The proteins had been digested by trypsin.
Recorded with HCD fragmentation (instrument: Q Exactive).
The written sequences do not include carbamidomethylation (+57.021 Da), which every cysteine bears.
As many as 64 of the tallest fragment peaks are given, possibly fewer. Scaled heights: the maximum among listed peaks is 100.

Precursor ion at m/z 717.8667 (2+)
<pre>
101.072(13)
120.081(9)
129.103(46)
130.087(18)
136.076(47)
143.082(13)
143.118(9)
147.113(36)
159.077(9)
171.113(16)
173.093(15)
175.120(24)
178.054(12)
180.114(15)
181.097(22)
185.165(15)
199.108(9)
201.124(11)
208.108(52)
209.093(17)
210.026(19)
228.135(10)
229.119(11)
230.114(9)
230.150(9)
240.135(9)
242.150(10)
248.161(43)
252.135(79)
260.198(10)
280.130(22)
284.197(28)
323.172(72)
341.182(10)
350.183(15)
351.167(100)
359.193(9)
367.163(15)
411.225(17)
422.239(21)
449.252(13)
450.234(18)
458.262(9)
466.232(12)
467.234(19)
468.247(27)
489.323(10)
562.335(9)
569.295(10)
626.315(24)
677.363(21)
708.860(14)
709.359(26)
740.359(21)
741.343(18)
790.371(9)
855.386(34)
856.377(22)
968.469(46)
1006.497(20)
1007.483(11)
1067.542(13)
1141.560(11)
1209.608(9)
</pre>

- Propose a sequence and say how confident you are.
  QPAAVIDNGTGYTK (confidence 99%)

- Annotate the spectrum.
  {"147.113": "y1", "248.161": "y2", "411.225": "y3", "468.247": "y4", "569.295": "y5", "626.315": "y6", "740.359": "y7", "855.386": "y8", "968.469": "y9", "1067.542": "y10", "1209.608": "y12", "129.103": "y1-H2O", "130.087": "y1-NH3", "230.150": "y2-H2O", "208.108": "b2-H2O", "209.093": "b2-NH3", "280.130": "b3-NH3", "350.183": "b4-H2O", "351.167": "b4-NH3", "449.252": "b5-H2O", "450.234": "b5-NH3", "562.335": "b6-H2O", "677.363": "b7-H2O", "1006.497": "b11-H2O", "1007.483": "b11-NH3", "101.072": "a1", "708.860": "parent-H2O++", "709.359": "parent-NH3++", "143.082": "int(AA)", "143.118": "int(AV-CO)", "159.077": "int(GT)", "171.113": "int(AV)", "201.124": "int(ID-CO)", "229.119": "int(ID)", "240.135": "int(PAA)", "242.150": "int(AAV)", "284.197": "int(AVI)", "136.076": "imm(Y)"}

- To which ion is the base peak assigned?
  m/z 351.167 = b4-NH3; the first 4 residues (QPAA), charge 1+ after loss of ammonia.

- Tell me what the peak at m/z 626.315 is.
  You are looking at y6 at m/z 626.315, which corresponds to the last 6 residues (GTGYTK), charge 1+.